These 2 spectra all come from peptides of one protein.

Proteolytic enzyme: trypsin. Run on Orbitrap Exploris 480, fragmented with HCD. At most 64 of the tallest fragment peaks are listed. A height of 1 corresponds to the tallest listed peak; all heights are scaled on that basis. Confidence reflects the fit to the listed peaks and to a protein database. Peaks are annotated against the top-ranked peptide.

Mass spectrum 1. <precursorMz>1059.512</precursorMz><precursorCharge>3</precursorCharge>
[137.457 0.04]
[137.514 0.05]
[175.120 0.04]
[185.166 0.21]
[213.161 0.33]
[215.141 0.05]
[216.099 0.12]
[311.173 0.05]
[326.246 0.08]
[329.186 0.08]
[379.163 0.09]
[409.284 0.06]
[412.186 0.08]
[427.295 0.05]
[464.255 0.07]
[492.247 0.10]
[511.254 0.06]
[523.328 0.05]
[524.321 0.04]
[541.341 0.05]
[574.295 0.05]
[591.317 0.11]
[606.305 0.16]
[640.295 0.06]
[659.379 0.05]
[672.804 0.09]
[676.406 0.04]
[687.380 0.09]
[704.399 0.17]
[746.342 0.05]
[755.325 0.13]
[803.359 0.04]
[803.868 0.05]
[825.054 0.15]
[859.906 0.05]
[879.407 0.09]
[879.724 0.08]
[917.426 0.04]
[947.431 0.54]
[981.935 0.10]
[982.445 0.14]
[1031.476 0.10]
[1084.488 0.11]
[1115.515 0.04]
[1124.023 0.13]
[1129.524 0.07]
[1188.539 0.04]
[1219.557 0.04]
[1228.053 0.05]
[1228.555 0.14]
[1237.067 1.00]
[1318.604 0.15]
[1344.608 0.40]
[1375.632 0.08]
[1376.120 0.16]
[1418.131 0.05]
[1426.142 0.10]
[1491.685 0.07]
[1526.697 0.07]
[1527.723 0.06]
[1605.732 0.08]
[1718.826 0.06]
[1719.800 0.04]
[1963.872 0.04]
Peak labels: y1 (175.120), y6 (606.305), y9 (947.431), y10 (1084.488), y12 (1344.608), y12++ (672.804), y13 (1491.685), y13++ (746.342), y14 (1605.732), y14++ (803.359), y15 (1718.826), y15++ (859.906), y16++ (917.426), y17++ (981.935), y18++ (1031.476), y20++ (1124.023), y21++ (1188.539), y22++ (1237.067), y23++ (1318.604), y24++ (1375.632), y25++ (1426.142), b2 (213.161), b3 (326.246), b4 (427.295), b5 (541.341), b6 (704.399), y20-NH3++ (1115.515), y22-H2O++ (1228.053), y22-NH3++ (1228.555), b4-H2O (409.284), b5-H2O (523.328), b6-NH3 (687.380), a2 (185.166), a6 (676.406), internal IT (215.141), internal TN (216.099), internal ITN-H2O (311.173), internal ITN (329.186), internal TNY (379.163), internal PEGQ (412.186), internal ITNY (492.247), internal PEGQV (511.254), internal PEGQVE (640.295), y17++ M+1 (982.445)
First choice: LVITNYPEGQVEDINFPYHPEDTAMGAR (near certain)

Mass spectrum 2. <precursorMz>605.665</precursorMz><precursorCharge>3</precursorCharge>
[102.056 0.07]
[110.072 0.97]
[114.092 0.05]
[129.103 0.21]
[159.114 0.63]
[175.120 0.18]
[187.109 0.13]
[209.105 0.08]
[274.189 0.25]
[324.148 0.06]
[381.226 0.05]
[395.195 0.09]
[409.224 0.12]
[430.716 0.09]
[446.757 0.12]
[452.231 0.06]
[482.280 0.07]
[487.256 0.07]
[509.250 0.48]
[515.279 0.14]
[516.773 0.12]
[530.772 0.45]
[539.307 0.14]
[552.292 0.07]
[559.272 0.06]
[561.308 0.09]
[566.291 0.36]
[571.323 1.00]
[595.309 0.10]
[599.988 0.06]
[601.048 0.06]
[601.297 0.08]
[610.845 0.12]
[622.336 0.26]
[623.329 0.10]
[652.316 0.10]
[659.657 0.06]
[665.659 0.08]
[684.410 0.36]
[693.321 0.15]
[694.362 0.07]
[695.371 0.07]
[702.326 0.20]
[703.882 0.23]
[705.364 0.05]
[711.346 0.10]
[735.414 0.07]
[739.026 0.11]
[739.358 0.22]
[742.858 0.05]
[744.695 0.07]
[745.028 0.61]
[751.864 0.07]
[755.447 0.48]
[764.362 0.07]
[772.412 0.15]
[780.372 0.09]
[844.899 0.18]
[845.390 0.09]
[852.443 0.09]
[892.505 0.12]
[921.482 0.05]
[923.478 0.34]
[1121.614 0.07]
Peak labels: y1 (175.120), y2 (274.189), y5 (571.323), y6 (684.410), y7 (755.447), y8 (892.505), y8++ (446.757), y9++ (482.280), y11 (1121.614), y11++ (561.308), y12++ (610.845), y13++ (703.882), y14++ (772.412), y14+++ (515.279), b4 (409.224), b5 (595.309), b8 (852.443), b9 (923.478), b10++ (530.772), b11++ (566.291), y13-NH3++ (695.371), a4 (381.226), p-NH3+++ (599.988), internal VS-CO (159.114), internal VS (187.109), internal AH (209.105), internal HW (324.148), imm. E (102.056), imm. H (110.072)
First choice: GTIHWVSAAHALPAEVR (near certain)
Probably mixed in: ATTKSDRPTGDDGTVGELLGYNR, 4+, precursor 606.56. Ions: y3 (452.231), y4 (509.250), y5 (622.336), y8 (921.482)

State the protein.
Glutamine--tRNA ligase (glnS, A0A4P6I5M8, Solidesulfovibrio carbinolicus).

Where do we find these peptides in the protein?
LVITNYPEGQVEDINFPYHPEDTAMGAR (362-389), GTIHWVSAAHALPAEVR (467-483).

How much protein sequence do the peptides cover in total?
covered=45; length=567 residues; coverage=8%